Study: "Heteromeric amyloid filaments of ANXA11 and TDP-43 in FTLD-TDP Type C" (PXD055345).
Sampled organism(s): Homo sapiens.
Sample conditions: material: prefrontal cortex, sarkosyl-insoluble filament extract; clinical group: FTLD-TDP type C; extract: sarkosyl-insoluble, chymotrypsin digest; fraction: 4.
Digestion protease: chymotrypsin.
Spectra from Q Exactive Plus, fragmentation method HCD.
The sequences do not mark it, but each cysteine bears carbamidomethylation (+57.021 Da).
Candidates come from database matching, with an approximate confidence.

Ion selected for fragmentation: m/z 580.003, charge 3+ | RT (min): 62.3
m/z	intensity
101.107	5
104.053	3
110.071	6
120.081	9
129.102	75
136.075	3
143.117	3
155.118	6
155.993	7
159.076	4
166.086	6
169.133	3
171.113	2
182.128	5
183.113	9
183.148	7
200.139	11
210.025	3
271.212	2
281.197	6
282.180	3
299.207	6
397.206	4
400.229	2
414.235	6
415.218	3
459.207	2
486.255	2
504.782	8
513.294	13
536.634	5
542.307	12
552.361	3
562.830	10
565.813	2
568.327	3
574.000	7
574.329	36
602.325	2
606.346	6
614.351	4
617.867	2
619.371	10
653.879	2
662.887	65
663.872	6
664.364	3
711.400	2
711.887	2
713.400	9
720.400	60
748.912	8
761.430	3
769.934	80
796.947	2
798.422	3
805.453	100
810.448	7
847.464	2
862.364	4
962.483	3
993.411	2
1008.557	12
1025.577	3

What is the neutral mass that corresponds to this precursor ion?
By the relation M = (m/z − 1.00728) × 3, M is 1736.987 Da.

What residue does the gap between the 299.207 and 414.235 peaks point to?
Delta = 115.028; match: aspartate (D) (residue mass 115.027).

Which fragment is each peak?
602.325  y5+
1025.577  y9+
513.294  y9++
562.830  y10++
619.371  y11++
662.887  y12++
720.400  y13++
769.934  y14++
805.453  y15++
200.139  b2+
299.207  b3+
414.235  b4+
614.351  b6+
798.422  y7-NH3+
1008.557  y9-NH3+
504.782  y9-NH3++
653.879  y12-H2O++
711.400  y13-H2O++
711.887  y13-NH3++
796.947  y15-NH3++
182.128  b2-H2O+
183.113  b2-NH3+
281.197  b3-H2O+
282.180  b3-NH3+
397.206  b4-NH3+
101.107  a1+
271.212  a3+
574.000  p-H2O+++
574.329  p-NH3+++
143.117  int AV-CO
171.113  int AV
415.218  int VDSL

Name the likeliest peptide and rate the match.
KAVDSLVPIGRGQREL
Conf.: high
Alternative assignments: -

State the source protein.
ATP synthase F(1) complex subunit alpha, mitochondrial (ATP5F1A, P25705), residues 194 to 209.

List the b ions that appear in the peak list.
b2, b3, b4 and b6.